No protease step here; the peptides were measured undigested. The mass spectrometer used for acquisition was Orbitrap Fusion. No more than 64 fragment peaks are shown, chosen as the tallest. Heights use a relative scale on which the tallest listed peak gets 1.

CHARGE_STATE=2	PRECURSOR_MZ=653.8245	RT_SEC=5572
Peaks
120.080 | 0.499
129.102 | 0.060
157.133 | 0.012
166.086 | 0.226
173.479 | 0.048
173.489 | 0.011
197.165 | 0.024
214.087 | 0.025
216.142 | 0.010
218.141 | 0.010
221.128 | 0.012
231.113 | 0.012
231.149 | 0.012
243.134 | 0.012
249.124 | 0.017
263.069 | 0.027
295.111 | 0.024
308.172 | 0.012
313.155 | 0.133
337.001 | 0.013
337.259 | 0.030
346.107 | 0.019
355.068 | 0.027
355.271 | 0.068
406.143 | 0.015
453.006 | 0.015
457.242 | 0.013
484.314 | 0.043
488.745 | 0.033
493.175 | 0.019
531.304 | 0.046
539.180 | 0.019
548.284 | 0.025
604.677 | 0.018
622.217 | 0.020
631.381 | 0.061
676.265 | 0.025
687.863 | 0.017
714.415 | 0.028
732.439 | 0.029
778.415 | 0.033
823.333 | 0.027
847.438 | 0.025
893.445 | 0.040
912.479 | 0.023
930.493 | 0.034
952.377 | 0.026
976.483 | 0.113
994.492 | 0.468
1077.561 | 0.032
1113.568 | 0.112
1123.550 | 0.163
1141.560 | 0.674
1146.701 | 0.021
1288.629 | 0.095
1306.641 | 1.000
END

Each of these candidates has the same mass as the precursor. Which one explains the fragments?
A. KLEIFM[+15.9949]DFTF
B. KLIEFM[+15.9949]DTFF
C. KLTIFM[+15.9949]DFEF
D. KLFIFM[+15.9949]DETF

Answer B: KLIEFM[+15.9949]DTFF. Count of matched b and y ions: 8 for A, 12 for B, 2 for C and 2 for D.

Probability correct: 0.99
Fragment matches:
166.086  y1+ +F
313.155  y2+ +F
676.265  y5+ +M[+15.9949]DT
823.333  y6+ +F
952.377  y7+ +E
355.271  b3+ +KLI
484.314  b4+ +E
631.381  b5+ +F
778.415  b6+ +M[+15.9949]
893.445  b7+ +D
994.492  b8+ +T
1141.560  b9+ +F
337.259  b3-H2O+
714.415  b6-CH4SO+
930.493  b8-CH4SO+
976.483  b8-H2O+
488.745  b8-H2O++
1077.561  b9-CH4SO+
1123.550  b9-H2O+
1113.568  a9+
1306.641  precursor+
221.128  internal TF-CO
231.113  internal TF-H2O
243.134  internal IE
249.124  internal TF
263.069  internal M[+15.9949]D
295.111  internal FM[+15.9949]
539.180  internal EFM[+15.9949]D
120.080  immonium F